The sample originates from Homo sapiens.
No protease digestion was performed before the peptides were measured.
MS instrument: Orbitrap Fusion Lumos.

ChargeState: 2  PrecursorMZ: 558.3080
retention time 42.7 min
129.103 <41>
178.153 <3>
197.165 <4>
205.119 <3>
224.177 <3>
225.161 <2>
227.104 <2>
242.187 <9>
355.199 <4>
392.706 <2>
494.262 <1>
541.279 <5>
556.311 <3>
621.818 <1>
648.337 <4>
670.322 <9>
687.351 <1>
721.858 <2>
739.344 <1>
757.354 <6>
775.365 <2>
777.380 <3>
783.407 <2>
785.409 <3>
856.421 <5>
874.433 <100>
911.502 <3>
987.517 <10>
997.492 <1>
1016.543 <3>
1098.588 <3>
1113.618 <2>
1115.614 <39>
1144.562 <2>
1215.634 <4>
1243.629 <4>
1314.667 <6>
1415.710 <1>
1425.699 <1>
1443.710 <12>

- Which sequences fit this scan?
  - KLPEKWESV - 99%

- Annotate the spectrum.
  - y2, 205.119
- y5, 648.337
- y6, 777.380
- y7, 874.433
- y8, 987.517
- y8++, 494.262
- b2, 242.187
- b7, 911.502
- y7-H2O, 856.421
- b2-H2O, 224.177
- b2-NH3, 225.161
- p, 1115.614
- internal-PE, 227.104
- internal-PEK, 355.199
- internal-PEKW, 541.279
- internal-PEKWE, 670.322
- internal-PEKWES, 757.354

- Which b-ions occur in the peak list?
  b2 and b7.

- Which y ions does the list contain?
  y2, y5, y6, y7 and y8.

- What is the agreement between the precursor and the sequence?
  Taking 558.3084 as the calculated m/z, the error equals -0.7 ppm.

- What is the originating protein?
  Ribosomal L1 domain-containing protein 1 (RSL1D1, O76021), residues 240 to 248.